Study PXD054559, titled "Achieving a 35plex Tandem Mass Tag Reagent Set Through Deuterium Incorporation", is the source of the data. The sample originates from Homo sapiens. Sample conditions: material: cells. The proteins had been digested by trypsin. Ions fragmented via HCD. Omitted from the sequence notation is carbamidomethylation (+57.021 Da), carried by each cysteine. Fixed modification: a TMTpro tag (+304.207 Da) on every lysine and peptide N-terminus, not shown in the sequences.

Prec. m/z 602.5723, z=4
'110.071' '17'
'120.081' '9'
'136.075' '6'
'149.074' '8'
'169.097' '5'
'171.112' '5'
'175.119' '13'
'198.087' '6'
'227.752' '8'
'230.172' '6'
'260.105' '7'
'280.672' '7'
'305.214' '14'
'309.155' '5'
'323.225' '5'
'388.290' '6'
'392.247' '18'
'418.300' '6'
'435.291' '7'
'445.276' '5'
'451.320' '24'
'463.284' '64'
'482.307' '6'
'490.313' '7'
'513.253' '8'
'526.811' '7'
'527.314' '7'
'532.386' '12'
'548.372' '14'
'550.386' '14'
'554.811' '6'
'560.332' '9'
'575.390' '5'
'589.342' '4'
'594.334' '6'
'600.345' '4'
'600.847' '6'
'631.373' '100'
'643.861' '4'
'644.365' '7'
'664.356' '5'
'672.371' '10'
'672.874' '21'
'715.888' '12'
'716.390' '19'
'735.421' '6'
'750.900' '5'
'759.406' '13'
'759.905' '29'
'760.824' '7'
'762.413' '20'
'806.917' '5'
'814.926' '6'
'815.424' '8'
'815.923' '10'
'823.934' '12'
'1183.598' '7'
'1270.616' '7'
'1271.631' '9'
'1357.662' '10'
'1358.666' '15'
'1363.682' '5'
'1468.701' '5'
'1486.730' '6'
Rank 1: SAPAMQSSGSFNYARPK (0.99)
Modified residues: only the fixed ones | Precursor error: -0.4 ppm | Share of listed intensity explained: 56% | Backbone bonds with an ion: 13 of 16 | Species: Homo sapiens | Precursor neutral mass: 2406.260 Da
Annotated peaks: 451.320: y(1) | 548.372: y(2) | 526.811: y(6)^2+ | 600.345: y(7)^2+ | 643.861: y(8)^2+ | 672.371: y(9)^2+ | 715.888: y(10)^2+ | 759.406: y(11)^2+ | 392.247: b(1) | 463.284: b(2) | 560.332: b(3) | 631.373: b(4) | 762.413: b(5) | 814.926: y(12)-17^2+ | 445.276: b(2)-18 | 435.291: a(2) | 169.097: internal AP | 260.105: internal MQ | 120.081: imm(F) | 136.075: imm(Y) | 305.214: whole tag | 527.314: y(6)^2+ iso1 | 600.847: y(7)^2+ iso1 | 716.390: y(10)^2+ iso1 | 815.424: y(12)-17^2+ iso1 | 815.923: y(12)-17^2+ iso2